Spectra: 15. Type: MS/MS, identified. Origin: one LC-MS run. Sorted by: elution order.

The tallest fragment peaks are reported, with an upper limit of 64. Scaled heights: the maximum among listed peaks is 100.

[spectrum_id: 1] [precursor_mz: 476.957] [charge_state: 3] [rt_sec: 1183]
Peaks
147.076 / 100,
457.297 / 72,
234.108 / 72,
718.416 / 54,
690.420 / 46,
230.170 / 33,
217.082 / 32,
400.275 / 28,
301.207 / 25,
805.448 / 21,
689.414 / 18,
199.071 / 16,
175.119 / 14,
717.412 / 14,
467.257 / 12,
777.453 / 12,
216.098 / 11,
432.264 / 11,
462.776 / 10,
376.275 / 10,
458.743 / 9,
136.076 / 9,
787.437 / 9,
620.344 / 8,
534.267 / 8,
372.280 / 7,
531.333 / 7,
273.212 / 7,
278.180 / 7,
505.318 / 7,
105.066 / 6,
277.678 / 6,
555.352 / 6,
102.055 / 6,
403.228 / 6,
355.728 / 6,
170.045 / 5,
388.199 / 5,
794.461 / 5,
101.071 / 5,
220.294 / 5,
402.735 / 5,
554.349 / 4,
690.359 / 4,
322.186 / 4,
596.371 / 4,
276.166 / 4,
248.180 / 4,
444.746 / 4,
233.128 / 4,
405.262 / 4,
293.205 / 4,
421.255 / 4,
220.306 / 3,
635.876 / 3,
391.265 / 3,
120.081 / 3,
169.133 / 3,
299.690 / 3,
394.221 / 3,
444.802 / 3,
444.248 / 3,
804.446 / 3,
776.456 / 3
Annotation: 376.275: y1 +K(+229.16), 505.318: y2 +E, 620.344: y3 +D, 355.728: b5^2+, 405.262: b6^2+ +V, 462.776: b7^2+ +D, 596.371: b4-17, 102.055: immonium E, 230.170: whole tag
Putative peptide: (+229.16)-RGGLPVDEK(+229.16) (90%)

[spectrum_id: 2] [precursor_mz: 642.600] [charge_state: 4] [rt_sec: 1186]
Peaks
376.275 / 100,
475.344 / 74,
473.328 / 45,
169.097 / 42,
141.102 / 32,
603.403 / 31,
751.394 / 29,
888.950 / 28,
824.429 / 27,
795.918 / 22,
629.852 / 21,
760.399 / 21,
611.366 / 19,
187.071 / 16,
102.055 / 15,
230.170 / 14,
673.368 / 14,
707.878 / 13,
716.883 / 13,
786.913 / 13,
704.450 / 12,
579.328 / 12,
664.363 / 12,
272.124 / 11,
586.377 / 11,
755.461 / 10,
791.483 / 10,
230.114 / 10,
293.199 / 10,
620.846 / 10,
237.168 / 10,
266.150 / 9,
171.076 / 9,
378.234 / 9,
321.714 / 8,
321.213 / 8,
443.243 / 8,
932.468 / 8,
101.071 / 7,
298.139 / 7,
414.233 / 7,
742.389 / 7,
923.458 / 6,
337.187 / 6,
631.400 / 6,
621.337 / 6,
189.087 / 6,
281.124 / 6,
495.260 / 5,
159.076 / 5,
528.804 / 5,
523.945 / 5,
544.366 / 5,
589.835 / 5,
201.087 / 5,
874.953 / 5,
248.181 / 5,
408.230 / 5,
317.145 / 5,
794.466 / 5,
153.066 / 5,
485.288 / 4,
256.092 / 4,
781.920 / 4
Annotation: 376.275: y1 +K(+229.16), 475.344: y2 +V, 603.403: y3 +Q, 704.450: y4 +T, 791.483: y5 +S, 485.288: b7^2+, 528.804: b8^2+ +S, 579.328: b9^2+ +T, 629.852: b10^2+ +T, 673.368: b11^2+ +S, 716.883: b12^2+ +S, 760.399: b13^2+ +S, 795.918: b14^2+ +A, 824.429: b15^2+ +G, 888.950: b16^2+ +E, 932.468: b17^2+ +S, 586.377: y3-17, 620.846: b10-18^2+, 621.337: b10-17^2+, 664.363: b11-18^2+, 707.878: b12-18^2+, 751.394: b13-18^2+, 786.913: b14-18^2+, 923.458: b17-18^2+, 159.076: internal SA, 171.076: internal ST-18, 187.071: internal GE, 189.087: internal ST, 201.087: internal AE, 230.114: internal TQ, 317.145: internal STQ, 101.071: immonium Q, 102.055: immonium E, 230.170: whole tag
Putative peptide: (+229.16)-RLGAEVNSTTSSSAGESTQVK(+229.16) (99%)

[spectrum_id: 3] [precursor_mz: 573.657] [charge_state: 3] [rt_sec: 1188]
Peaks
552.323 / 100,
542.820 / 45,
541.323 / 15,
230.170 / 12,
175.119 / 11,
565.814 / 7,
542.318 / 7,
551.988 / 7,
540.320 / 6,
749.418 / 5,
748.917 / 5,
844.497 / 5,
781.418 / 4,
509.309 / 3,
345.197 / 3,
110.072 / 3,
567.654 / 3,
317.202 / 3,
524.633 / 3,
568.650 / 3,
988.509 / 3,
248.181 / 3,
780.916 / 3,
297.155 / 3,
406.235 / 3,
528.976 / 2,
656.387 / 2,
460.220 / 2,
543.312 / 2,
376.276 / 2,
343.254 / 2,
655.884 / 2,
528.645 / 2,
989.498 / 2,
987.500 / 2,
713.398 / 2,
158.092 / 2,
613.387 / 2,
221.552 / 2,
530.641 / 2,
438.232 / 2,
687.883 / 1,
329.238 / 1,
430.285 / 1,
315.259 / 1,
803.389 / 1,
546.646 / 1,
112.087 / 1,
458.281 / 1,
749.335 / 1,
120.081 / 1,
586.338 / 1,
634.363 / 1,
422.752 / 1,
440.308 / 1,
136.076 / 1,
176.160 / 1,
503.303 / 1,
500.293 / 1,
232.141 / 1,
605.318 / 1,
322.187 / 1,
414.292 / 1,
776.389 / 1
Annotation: 634.363: y3 +K(+229.16)EE, 844.497: y5 +PL, 422.752: y5^2+, 687.883: y9^2+, 345.197: b1 +(+229.16)-D, 458.281: b2 +L, 605.318: b3 +M(+15.99), 438.232: b5^2+ +NR, 655.884: y9-64^2+, 317.202: a1, 430.285: a2, 552.323: p-64^3+, 567.654: p-18^3+, 112.087: immonium R-17, 230.170: whole tag, 656.387: y9-64^2+ iso1
Putative peptide: (+229.16)-DLM(+15.99)NRPLK(+229.16)EE (90%)

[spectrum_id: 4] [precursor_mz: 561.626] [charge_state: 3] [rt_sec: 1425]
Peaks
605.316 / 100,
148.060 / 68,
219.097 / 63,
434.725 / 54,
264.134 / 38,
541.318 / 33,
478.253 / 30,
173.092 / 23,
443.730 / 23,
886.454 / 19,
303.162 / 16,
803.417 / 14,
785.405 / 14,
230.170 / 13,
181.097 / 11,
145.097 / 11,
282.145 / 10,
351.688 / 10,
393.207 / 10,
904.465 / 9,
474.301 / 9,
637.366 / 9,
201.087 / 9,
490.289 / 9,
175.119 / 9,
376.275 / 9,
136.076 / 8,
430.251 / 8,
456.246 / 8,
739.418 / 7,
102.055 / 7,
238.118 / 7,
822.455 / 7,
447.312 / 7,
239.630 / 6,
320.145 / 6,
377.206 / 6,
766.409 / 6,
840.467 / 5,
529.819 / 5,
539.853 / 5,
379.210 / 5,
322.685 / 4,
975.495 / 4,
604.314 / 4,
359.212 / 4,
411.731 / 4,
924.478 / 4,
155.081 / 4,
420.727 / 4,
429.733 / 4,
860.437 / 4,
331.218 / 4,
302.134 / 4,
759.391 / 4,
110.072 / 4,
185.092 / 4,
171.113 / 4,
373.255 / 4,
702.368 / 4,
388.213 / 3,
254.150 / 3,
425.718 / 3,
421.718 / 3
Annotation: 175.119: y1 +R, 373.255: y3 +VV, 474.301: y4 +T, 637.366: y5 +Y, 766.409: y6 +E, 924.478: y8 +SA, 331.218: b1 +(+229.16)-T, 478.253: b2 +M(+15.99), 759.391: b5 +PPS, 102.055: immonium E, 136.076: immonium Y, 230.170: whole tag
Putative peptide: (+229.16)-TM(+15.99)PPSSAEYTVVR (90%)
Likely co-fragmented peptide: (+229.16)-M(+15.99)IDPTTAE, charge 2, m/z 561.78; its peaks: 148.060: y1, 219.097: y2, 320.145: y3, 490.289: b2, 605.316: b3, 702.368: b4, 803.417: b5, 904.465: b6, 975.495: b7

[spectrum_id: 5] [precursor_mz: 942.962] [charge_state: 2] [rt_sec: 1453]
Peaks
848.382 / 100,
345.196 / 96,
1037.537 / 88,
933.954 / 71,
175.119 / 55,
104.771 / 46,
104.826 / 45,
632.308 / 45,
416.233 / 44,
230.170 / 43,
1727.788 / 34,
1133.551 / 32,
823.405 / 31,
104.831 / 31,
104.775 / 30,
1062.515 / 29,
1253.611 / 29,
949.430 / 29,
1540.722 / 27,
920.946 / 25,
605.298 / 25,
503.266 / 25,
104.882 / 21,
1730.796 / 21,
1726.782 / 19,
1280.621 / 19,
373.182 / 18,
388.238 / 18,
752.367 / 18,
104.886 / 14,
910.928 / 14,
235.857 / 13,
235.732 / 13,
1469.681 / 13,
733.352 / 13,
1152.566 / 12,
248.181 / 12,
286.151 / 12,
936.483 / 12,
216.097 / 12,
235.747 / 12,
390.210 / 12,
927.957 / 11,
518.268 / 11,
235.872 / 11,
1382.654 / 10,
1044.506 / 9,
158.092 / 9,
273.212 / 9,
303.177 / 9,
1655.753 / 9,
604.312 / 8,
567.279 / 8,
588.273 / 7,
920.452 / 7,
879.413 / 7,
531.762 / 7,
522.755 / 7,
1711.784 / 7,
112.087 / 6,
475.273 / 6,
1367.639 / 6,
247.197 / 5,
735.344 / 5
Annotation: 175.119: y1 +R, 303.177: y2 +Q, 390.210: y3 +S, 518.268: y4 +Q, 605.298: y5 +S, 752.367: y6 +F, 823.405: y7 +A, 936.483: y8 +I, 1037.537: y9 +T, 1152.566: y10 +D, 1253.611: y11 +T, 1382.654: y12 +E, 1469.681: y13 +S, 735.344: y13^2+, 1540.722: y14 +A, 345.196: b1 +(+229.16)-D, 416.233: b2 +A, 503.266: b3 +S, 632.308: b4 +E, 733.352: b5 +T, 848.382: b6 +D, 949.430: b7 +T, 1062.515: b8 +I, 1133.551: b9 +A, 1280.621: b10 +F, 1367.639: b11 +S, 158.092: y1-17, 286.151: y2-17, 373.182: y3-17, 588.273: y5-17, 1044.506: b8-18, 388.238: a2, 475.273: a3, 604.312: a4, 933.954: p-18^2+, 216.097: internal SQ, 112.087: immonium R-17, 230.170: whole tag
Putative peptide: (+229.16)-DASETDTIAFSQSQR (99%)

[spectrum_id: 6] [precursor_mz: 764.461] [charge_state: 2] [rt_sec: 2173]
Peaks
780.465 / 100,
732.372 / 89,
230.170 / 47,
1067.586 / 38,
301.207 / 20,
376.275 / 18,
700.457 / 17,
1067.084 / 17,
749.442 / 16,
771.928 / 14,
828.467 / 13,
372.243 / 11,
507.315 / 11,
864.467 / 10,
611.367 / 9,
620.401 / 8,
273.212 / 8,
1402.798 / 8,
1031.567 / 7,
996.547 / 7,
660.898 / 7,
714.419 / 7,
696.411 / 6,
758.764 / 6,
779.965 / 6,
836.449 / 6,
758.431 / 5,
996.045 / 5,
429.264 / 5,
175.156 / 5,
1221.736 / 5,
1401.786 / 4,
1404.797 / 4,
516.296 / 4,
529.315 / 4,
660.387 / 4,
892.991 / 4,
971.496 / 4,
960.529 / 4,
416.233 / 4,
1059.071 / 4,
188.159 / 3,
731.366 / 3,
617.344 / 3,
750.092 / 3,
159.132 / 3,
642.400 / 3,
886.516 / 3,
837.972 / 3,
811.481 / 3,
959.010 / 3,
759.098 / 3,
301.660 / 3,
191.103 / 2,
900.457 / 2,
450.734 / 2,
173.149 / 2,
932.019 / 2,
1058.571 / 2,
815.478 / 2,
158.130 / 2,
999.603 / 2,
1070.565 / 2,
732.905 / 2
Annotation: 376.275: y1 +K(+229.16), 700.457: y5, 815.478: y6 +D, 886.516: y7 +A, 999.603: y8 +L, 416.233: b2 +(+229.16)-GE, 529.315: b3 +I, 642.400: b4 +L, 828.467: b6 +AD, 230.170: whole tag
Putative peptide: (+229.16)-GEILADGPGIK(+229.16) (90%)
Likely co-fragmented peptide: (+229.16)-AAGSTDPAAVK(+229.16)DEIMK(+229.16), charge 3, m/z 764.44; its peaks: 372.243: b2, 429.264: b3, 507.315: y2, 516.296: b4, 617.344: b5, 620.401: y3, 732.372: b6, 749.442: y4, 864.467: y5, 900.457: b8, 971.496: b9, 1070.565: b10

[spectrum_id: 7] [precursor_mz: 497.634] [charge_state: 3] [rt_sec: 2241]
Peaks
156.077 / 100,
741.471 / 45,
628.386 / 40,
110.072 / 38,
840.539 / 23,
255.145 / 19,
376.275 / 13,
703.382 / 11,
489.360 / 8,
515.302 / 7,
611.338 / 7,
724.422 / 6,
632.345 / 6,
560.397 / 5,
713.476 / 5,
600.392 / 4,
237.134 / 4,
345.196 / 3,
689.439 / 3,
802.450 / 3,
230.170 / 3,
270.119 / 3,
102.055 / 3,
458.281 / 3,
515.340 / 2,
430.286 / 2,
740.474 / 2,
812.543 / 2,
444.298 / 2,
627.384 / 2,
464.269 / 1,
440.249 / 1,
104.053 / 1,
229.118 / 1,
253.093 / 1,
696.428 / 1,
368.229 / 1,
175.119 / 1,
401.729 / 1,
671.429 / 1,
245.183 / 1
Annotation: 376.275: y1 +K(+229.16), 489.360: y2 +L, 245.183: y2^2+, 560.397: y3 +A, 689.439: y4 +E, 430.286: b2 +(+229.16)-TV, 632.345: b4 +SD, 703.382: b5 +A, 802.450: b6 +V, 671.429: y4-18, 102.055: immonium E, 230.170: whole tag
Putative peptide: (+229.16)-TVSDAVEALK(+229.16) (90%)

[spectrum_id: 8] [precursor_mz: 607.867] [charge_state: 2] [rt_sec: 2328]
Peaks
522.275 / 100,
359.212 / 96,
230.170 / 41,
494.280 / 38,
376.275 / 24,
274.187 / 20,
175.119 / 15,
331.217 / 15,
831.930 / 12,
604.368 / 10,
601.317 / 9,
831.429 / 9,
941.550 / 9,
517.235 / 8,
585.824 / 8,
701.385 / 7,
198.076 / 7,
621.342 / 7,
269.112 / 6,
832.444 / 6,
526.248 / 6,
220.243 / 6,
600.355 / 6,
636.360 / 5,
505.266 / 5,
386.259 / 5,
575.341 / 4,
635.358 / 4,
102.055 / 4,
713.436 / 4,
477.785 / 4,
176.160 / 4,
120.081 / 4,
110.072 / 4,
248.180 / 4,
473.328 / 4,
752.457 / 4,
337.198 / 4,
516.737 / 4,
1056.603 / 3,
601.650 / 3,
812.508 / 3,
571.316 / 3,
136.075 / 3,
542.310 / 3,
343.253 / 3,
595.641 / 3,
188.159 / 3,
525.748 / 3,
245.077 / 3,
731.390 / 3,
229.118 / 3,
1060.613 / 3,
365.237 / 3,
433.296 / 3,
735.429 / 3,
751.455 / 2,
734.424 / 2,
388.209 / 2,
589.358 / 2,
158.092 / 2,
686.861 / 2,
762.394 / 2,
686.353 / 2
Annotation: 175.119: y1 +R, 274.187: y2 +V, 343.253: b1 +(+229.16)-L, 600.355: b3 +EQ, 713.436: b4 +L, 812.508: b5 +V, 941.550: b6 +E, 158.092: y1-17, 102.055: immonium E, 230.170: whole tag
Putative peptide: (+229.16)-LEQLVEVR (90%)

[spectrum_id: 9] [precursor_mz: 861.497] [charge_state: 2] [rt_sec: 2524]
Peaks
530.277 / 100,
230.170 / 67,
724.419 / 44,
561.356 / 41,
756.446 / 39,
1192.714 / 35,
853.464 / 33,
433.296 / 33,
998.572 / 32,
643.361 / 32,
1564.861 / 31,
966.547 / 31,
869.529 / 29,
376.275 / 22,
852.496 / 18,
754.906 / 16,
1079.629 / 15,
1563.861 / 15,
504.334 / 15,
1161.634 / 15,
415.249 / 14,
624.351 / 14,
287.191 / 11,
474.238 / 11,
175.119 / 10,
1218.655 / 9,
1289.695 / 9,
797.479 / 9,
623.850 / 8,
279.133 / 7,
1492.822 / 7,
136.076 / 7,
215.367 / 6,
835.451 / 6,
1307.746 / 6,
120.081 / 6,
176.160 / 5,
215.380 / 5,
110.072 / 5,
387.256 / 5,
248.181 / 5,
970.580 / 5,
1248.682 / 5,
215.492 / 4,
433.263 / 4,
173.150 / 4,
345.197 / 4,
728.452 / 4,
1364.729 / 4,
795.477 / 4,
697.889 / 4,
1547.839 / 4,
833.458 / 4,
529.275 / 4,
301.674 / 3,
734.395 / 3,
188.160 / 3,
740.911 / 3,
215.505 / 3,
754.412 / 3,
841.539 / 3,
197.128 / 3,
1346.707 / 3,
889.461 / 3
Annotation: 376.275: y1 +K(+229.16), 433.296: y2 +G, 504.334: y3 +A, 561.356: y4 +G, 724.419: y5 +Y, 853.464: y6 +E, 966.547: y7 +L, 1079.629: y8 +L, 1192.714: y9 +L, 1307.746: y10 +D, 287.191: b1 +(+229.16)-G, 415.249: b2 +Q, 530.277: b3 +D, 643.361: b4 +L, 756.446: b5 +L, 869.529: b6 +L, 998.572: b7 +E, 1161.634: b8 +Y, 1218.655: b9 +G, 1289.695: b10 +A, 1346.707: b11 +G, 835.451: y6-18, 387.256: a2, 728.452: a5, 841.539: a6, 970.580: a7, 852.496: p-18^2+, 136.076: immonium Y, 230.170: whole tag
Putative peptide: (+229.16)-GQDLLLEYGAGK(+229.16) (99%)

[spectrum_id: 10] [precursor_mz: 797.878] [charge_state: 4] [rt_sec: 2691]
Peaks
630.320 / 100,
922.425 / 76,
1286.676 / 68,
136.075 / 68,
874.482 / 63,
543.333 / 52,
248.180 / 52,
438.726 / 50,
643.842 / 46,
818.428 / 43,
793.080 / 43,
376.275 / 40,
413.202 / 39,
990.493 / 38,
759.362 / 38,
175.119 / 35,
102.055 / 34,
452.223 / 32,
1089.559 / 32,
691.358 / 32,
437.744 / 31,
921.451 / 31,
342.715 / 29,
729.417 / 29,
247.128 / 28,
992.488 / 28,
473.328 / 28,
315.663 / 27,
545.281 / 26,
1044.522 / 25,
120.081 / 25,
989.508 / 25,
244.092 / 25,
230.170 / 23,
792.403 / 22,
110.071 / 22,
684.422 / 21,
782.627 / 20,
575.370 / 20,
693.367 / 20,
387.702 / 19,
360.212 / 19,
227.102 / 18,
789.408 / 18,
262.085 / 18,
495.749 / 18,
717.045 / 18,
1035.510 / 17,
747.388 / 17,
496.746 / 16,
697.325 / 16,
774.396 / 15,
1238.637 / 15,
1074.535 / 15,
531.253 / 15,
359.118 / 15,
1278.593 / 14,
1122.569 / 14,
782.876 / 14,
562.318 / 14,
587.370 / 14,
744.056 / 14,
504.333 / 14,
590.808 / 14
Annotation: 175.119: y1 +R, 630.320: y6, 315.663: y6^2+, 759.362: y7 +E, 922.425: y8 +Y, 1035.510: y9 +I, 1278.593: y12 +GGE, 562.318: b3 +(+229.16)-FNA, 691.358: b4 +E, 792.403: b5 +T, 921.451: b6 +E, 992.488: b7 +A, 774.396: b5-18, 244.092: internal GGE, 359.118: internal NED, 102.055: immonium E, 120.081: immonium F, 136.075: immonium Y, 230.170: whole tag
Putative peptide: (+229.16)-FNAETEASANEDFIAAGGEIYEPTAADR (90%)

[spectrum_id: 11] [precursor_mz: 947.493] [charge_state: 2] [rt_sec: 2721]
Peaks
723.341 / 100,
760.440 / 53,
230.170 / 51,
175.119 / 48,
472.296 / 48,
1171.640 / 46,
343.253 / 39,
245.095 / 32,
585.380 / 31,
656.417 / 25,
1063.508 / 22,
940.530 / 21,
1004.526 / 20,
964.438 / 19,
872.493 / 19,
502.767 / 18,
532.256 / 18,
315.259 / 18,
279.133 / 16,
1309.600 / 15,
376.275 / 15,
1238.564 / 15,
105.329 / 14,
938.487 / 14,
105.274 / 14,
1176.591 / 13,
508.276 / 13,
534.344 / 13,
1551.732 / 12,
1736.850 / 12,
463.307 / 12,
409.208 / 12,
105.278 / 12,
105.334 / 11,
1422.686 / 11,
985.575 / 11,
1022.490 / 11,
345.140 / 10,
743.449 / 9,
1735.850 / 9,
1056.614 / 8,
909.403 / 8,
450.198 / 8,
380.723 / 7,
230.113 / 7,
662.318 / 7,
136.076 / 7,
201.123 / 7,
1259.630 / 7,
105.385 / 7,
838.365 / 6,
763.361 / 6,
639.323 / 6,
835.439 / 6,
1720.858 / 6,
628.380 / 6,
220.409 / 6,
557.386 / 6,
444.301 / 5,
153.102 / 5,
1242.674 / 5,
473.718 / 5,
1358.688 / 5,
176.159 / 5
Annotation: 175.119: y1 +R, 723.341: y6, 838.365: y7 +D, 909.403: y8 +A, 1022.490: y9 +L, 1238.564: y11 +SE, 1309.600: y12 +A, 1422.686: y13 +L, 1551.732: y14 +E, 343.253: b1 +(+229.16)-L, 472.296: b2 +E, 585.380: b3 +L, 656.417: b4 +A, 743.449: b5 +S, 872.493: b6 +E, 985.575: b7 +L, 1056.614: b8 +A, 1171.640: b9 +D, 1242.674: b10 +A, 450.198: y3-17, 315.259: a1, 444.301: a2, 557.386: a3, 938.487: p-18^2+, 136.076: immonium Y, 230.170: whole tag
Putative peptide: (+229.16)-LELASELADAGQYER (99%)

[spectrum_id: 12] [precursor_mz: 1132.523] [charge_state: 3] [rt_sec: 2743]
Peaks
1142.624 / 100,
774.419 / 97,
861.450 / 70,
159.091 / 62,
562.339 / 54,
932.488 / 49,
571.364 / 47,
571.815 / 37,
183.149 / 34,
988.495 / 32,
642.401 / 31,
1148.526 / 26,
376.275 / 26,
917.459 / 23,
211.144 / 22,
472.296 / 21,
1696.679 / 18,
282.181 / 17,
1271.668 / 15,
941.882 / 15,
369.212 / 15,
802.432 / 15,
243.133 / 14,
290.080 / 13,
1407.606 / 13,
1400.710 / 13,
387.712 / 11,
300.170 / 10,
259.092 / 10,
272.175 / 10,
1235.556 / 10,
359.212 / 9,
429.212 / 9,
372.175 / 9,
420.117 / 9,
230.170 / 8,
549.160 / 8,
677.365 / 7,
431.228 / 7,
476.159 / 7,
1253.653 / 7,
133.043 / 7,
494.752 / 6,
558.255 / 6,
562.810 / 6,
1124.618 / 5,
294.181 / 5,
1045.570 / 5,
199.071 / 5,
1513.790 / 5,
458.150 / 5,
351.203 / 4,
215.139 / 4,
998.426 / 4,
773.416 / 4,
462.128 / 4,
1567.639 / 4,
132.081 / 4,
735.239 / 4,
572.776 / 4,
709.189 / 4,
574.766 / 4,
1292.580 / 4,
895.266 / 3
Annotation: 376.275: y1 +K(+229.16), 562.339: y3 +GE, 677.365: y4 +D, 774.419: y5 +P, 387.712: y5^2+, 861.450: y6 +S, 431.228: y6^2+, 932.488: y7 +A, 1045.570: y8 +I, 1142.624: y9 +P, 571.815: y9^2+, 1271.668: y10 +E, 1400.710: y11 +E, 1513.790: y12 +L, 359.212: b1 +(+229.16)-E, 472.296: b2 +I, 571.364: b3 +V, 642.401: b4 +A, 802.432: b5 +C(+57.02), 917.459: b6 +D, 988.495: b7 +A, 1148.526: b8 +C(+57.02), 1235.556: b9 +S, 1292.580: b10 +G, 1407.606: b11 +D, 1567.639: b12 +C(+57.02), 1696.679: b13 +E, 1124.618: y9-18, 562.810: y9-18^2+, 1253.653: y10-18, 183.149: internal PI-28, 211.144: internal PI, 215.139: internal LE-28, 243.133: internal LE, 259.092: internal EE, 272.175: internal WL-28, 282.181: internal PIA, 290.080: internal C(+57.02)E, 300.170: internal WL, 369.212: internal PIAS, 372.175: internal LEE, 420.117: internal C(+57.02)SGD, 429.212: internal EWL, 458.150: internal C(+57.02)EW-18, 462.128: internal GDC(+57.02)E, 476.159: internal C(+57.02)EW, 558.255: internal EWLE, 133.043: immonium C(cam), 159.091: immonium W, 230.170: whole tag
Putative peptide: (+229.16)-EIVAC(+57.02)DAC(+57.02)SGDC(+57.02)EWLEEPIASPDGEK(+229.16) (99%)

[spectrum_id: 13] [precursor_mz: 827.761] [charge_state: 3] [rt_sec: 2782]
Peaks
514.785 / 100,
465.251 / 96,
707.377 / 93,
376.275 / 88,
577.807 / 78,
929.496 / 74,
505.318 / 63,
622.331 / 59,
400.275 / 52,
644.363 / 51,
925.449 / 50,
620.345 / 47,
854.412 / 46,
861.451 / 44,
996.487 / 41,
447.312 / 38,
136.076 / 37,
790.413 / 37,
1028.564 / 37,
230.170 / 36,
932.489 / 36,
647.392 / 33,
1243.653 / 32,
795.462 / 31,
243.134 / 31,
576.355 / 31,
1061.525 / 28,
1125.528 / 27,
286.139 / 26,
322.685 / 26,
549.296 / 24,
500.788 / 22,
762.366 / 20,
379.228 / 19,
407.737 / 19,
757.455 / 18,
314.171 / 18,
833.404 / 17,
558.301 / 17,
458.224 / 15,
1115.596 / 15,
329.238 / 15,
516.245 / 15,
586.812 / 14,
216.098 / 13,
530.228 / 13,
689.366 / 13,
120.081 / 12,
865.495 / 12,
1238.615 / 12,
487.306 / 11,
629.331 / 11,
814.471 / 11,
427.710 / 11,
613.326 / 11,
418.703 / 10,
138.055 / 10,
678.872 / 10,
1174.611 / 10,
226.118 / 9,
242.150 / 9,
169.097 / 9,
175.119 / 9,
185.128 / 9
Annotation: 376.275: y1 +K(+229.16), 505.318: y2 +E, 620.345: y3 +D, 707.377: y4 +S, 854.412: y5 +M(+15.99), 427.710: y5^2+, 925.449: y6 +A, 996.487: y7 +A, 1125.528: y8 +E, 1238.615: y9 +L, 329.238: b1 +(+229.16)-V, 400.275: b2 +A, 644.363: b4 +PM(+15.99), 757.455: b5 +L, 814.471: b6 +G, 929.496: b7 +D, 1028.564: b8 +V, 1115.596: b9 +S, 1243.653: b11 +GA, 487.306: y2-18, 689.366: y4-18, 790.413: y5-64, 418.703: y5-18^2+, 861.451: y6-64, 932.489: y7-64, 1061.525: y8-64, 1174.611: y9-64, 865.495: b7-64, 169.097: internal AP, 185.128: internal AL, 216.098: internal SGA, 242.150: internal GAL, 243.134: internal LE, 286.139: internal LGD, 314.171: internal ALE, 530.228: internal PM(+15.99)LGD, 230.170: whole tag
Putative peptide: (+229.16)-VAPM(+15.99)LGDVSGALEAAM(+15.99)SDEK(+229.16) (99%)

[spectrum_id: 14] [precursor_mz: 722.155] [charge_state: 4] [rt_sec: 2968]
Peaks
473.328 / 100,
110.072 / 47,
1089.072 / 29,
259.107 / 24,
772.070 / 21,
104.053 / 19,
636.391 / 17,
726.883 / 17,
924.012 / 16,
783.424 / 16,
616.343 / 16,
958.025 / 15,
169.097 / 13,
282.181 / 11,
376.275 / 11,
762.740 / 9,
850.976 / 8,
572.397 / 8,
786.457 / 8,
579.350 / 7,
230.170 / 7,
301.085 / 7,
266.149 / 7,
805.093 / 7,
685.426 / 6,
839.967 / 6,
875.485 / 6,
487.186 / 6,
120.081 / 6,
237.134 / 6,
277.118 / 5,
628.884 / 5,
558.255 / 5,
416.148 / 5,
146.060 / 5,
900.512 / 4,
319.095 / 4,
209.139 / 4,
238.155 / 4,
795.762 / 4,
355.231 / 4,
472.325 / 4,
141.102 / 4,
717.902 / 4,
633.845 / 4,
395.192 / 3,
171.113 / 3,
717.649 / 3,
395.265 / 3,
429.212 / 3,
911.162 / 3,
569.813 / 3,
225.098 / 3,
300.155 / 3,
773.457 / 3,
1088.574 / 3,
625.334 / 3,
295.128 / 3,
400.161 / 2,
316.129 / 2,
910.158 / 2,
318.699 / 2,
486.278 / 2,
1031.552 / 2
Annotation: 376.275: y1 +K(+229.16), 473.328: y2 +P, 572.397: y3 +V, 355.231: y4^2+ +H, 486.278: y6^2+ +FD, 579.350: b6^2+, 628.884: b7^2+ +V, 685.426: b8^2+ +L, 786.457: b10^2+ +SD, 850.976: b11^2+ +E, 900.512: b12^2+ +V, 958.025: b13^2+ +D, 1031.552: b14^2+ +F, 1089.072: b15^2+ +D, 772.070: b16^3+ +H, 805.093: b17^3+ +V, 717.649: p-18^4+, 717.902: p-17^4+, 209.139: internal HV-28, 237.134: internal HV, 400.161: internal FDH, 110.072: immonium H, 120.081: immonium F, 230.170: whole tag
Putative peptide: (+229.16)-VENLK(+229.16)DVLSDEVDFDHVPK(+229.16) (99%)

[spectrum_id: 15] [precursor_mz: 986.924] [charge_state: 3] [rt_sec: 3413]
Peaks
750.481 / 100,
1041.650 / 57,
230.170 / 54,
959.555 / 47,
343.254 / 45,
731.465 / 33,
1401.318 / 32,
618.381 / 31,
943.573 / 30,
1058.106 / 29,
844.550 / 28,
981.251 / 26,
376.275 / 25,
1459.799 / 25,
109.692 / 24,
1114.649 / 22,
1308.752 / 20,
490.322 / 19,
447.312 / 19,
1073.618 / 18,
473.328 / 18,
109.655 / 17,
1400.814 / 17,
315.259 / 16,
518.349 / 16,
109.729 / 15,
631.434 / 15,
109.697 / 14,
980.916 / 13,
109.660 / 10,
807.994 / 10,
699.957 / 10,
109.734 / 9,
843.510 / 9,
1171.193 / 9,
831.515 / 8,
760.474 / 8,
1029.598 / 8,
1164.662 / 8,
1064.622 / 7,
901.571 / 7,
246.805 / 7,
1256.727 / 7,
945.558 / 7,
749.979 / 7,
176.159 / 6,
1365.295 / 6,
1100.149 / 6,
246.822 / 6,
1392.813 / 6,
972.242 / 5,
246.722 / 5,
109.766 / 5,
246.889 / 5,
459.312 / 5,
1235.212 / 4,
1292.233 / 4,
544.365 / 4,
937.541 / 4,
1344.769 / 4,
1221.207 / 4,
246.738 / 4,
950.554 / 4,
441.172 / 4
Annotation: 376.275: y1 +K(+229.16), 447.312: y2 +A, 518.349: y3 +A, 631.434: y4 +L, 760.474: y5 +E, 831.515: y6 +A, 1041.650: y8 +PL, 699.957: y9^2+ +K(+229.16), 750.481: y10^2+ +T, 807.994: y11^2+ +D, 843.510: y12^2+ +A, 943.573: y14^2+ +SI, 1029.598: y16^2+ +GD, 1058.106: y17^2+ +G, 1114.649: y18^2+ +I, 1171.193: y19^2+ +I, 1235.212: y20^2+ +Q, 1308.752: y21^2+ +F, 343.254: b1 +(+229.16)-I, 490.322: b2 +F, 618.381: b3 +Q, 731.465: b4 +I, 844.550: b5 +I, 901.571: b6 +G, 1073.618: b8 +GD, 1344.769: b11 +SIA, 1459.799: b12 +D, 959.555: b14^2+ +TK(+229.16), 1064.622: b16^2+ +PL, 1100.149: b17^2+ +A, 1164.662: b18^2+ +E, 1221.207: b19^2+ +L, 1256.727: b20^2+ +A, 1292.233: b21^2+ +A, 950.554: b14-18^2+, 315.259: a1, 980.916: p-18^3+, 981.251: p-17^3+, 459.312: internal TK(+229.16), 230.170: whole tag
Putative peptide: (+229.16)-IFQIIGGDSIADTK(+229.16)PLAELAAK(+229.16) (99%)

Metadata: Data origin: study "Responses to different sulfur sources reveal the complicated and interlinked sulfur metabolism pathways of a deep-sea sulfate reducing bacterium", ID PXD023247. Derived from Oceanidesulfovibrio marinus. Proteins were subjected to digestion with trypsin. Data were collected with HCD fragmentation on Q Exactive Plus.